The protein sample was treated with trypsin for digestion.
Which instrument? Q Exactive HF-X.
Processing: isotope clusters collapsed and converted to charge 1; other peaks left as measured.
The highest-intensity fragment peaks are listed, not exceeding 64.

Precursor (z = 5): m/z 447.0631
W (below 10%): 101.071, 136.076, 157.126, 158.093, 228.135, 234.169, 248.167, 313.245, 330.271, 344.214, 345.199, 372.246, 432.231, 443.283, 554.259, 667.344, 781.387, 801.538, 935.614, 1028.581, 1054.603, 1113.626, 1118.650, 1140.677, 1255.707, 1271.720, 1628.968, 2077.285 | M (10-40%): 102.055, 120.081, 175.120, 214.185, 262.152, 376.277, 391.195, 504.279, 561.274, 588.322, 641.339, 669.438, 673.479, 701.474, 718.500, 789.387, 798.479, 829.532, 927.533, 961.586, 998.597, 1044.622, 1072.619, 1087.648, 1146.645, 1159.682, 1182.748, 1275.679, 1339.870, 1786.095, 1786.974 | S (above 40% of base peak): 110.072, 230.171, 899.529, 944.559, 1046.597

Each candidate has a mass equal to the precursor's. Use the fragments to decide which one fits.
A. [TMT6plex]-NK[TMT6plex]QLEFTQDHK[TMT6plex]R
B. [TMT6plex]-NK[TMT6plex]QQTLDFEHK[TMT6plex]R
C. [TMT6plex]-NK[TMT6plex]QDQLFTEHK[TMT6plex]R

Answer: C, [TMT6plex]-NK[TMT6plex]QDQLFTEHK[TMT6plex]R.

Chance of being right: 0.99
Peak identities:
101.071: immonium Q
102.055: immonium E
110.072: immonium H
120.081: immonium F
158.093: y1-NH3
175.120: y1
230.171: intact tag
344.214: b1
669.438: y3
673.479: a2
701.474: b2
798.479: y4
801.538: a3
829.532: b3
899.529: y5
927.533: b4-NH3
944.559: b4
1028.581: y6-H2O
1044.622: a5
1046.597: y6
1054.603: b5-H2O
1072.619: b5
1159.682: y7